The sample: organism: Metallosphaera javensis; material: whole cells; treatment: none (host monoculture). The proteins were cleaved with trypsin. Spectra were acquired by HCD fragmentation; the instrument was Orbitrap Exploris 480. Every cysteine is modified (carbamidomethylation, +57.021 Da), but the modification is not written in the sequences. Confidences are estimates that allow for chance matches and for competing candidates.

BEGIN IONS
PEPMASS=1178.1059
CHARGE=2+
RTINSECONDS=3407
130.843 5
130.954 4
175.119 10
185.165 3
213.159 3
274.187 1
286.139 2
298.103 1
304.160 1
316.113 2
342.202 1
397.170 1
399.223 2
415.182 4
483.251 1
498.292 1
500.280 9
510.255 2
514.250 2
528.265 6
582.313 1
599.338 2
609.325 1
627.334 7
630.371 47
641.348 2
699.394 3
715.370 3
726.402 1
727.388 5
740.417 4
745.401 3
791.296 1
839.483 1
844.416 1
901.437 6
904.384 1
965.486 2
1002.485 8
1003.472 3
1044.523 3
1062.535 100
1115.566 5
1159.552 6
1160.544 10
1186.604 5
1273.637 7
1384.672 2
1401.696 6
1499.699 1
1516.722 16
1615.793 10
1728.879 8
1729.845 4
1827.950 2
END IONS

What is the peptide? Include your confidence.
1. IVEGEVLVDQSALTGESQPVER - 99%

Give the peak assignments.
y1: 175.12
a2: 185.17
b2: 213.16
int. VEG: 286.14
int. EGE-H2O: 298.10
y2: 304.16
int. EGE: 316.11
b3: 342.20
b4: 399.22
int. VEGE: 415.18
y4-NH3: 483.25
y4: 500.28
b5-H2O: 510.26
b5: 528.27
a6: 599.34
b6-H2O: 609.33
b6: 627.33
y6: 715.37
b7: 740.42
b8: 839.48
y7: 844.42
y8: 901.44
y9: 1002.49
y10: 1115.57
y11: 1186.60
y12: 1273.64
y13-NH3: 1384.67
y13: 1401.70
y14-NH3: 1499.70
y14: 1516.72
y15: 1615.79
y16: 1728.88
y17: 1827.95

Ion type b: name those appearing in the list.
b2, b3, b4, b5, b6, b7 and b8.

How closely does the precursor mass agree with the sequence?
We calculate m/z 1178.1055, so the error is +0.3 ppm.